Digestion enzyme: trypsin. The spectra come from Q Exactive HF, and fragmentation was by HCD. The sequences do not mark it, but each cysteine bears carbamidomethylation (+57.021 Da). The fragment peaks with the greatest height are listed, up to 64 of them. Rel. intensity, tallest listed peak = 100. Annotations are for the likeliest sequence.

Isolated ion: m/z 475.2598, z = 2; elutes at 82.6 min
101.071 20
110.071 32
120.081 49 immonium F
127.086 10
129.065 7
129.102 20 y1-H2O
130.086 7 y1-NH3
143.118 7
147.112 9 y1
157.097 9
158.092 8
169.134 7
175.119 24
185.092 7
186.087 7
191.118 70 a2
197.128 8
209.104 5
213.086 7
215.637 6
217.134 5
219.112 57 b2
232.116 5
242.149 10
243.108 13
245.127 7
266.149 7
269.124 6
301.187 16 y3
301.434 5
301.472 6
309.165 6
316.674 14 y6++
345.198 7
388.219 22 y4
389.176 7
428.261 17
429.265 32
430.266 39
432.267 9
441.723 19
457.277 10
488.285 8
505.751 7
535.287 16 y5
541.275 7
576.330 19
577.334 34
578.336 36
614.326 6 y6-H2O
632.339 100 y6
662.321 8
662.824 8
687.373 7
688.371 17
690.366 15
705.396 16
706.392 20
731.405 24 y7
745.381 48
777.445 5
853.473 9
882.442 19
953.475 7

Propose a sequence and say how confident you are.
AFVPFSGPK [99%]

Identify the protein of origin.
Xaa-Pro dipeptidase (PEPD, A0A8D0NEP1), residues 534 to 542 (shared; other genes: 1).

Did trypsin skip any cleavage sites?
No.

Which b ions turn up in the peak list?
b2.

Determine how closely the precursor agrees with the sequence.
The calculated m/z comes out at 475.2607, for an error of -2.0 ppm.